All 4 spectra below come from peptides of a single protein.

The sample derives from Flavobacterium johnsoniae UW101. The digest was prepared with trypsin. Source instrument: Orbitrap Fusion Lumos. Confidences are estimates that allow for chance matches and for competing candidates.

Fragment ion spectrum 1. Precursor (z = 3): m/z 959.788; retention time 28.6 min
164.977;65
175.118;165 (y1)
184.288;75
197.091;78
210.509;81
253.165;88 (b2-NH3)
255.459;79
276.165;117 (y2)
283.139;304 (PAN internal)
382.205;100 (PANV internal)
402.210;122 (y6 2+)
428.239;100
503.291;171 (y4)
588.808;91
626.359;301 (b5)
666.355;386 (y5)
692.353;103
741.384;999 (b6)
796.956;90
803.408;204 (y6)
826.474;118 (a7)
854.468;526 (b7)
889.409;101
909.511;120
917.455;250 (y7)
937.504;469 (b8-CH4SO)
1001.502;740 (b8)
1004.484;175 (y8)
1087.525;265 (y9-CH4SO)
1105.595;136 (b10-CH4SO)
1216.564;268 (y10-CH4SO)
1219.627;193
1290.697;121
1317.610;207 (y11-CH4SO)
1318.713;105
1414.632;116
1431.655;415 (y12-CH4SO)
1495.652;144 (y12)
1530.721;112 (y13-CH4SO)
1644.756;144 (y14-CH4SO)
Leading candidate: LRQLDDIM(+15.99)PANVNTEM(+15.99)SNHYNITR (prob. 0.99)

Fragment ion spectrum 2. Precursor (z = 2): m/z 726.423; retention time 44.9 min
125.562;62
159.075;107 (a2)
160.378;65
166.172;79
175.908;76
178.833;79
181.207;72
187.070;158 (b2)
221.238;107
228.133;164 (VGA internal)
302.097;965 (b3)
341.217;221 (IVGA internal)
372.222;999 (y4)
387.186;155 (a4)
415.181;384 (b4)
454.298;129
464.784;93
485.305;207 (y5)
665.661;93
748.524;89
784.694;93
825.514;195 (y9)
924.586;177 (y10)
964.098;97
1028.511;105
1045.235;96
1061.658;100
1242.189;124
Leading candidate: DADLIVGAVLIPGAK (prob. 0.99)

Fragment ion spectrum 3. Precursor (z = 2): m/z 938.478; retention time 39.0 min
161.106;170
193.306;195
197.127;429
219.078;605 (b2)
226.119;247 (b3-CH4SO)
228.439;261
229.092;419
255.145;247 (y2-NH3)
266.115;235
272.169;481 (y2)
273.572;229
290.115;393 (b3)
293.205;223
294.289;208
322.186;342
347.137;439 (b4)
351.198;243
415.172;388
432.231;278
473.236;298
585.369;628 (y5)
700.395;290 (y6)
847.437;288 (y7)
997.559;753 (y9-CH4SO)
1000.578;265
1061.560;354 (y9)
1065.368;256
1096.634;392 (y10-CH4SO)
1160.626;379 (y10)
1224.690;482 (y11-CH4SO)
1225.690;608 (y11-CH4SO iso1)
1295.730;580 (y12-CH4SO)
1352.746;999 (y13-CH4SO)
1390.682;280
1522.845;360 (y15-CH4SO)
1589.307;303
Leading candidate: M(+15.99)AAGLGAQVTIM(+15.99)DLSLPR (prob. 0.99)

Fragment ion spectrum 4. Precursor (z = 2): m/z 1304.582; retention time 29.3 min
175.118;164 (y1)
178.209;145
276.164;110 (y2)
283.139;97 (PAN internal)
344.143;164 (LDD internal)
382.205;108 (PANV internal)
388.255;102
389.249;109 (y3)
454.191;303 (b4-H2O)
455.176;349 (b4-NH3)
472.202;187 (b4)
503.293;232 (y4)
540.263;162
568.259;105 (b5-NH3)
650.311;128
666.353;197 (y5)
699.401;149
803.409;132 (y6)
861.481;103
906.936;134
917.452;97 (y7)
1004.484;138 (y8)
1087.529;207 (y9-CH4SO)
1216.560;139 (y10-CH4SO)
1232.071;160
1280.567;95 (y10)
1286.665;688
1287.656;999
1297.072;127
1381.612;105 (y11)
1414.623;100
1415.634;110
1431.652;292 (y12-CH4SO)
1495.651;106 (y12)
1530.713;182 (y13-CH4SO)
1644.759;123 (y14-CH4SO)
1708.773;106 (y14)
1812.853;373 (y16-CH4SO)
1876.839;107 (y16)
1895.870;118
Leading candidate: QLDDIM(+15.99)PANVNTEM(+15.99)SNHYNITR (prob. 0.99)

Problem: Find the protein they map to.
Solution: Alanine dehydrogenase (Fjoh_0022, A5FP13).

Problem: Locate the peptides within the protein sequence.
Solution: MAAGLGAQVTIMDLSLPR (186-203), LRQLDDIMPANVNTEMSNHYNITR (204-227), QLDDIMPANVNTEMSNHYNITR (206-227), DADLIVGAVLIPGAK (231-245).

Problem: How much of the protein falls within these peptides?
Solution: Residues covered: 57; residues in the protein: 372; coverage: 15%.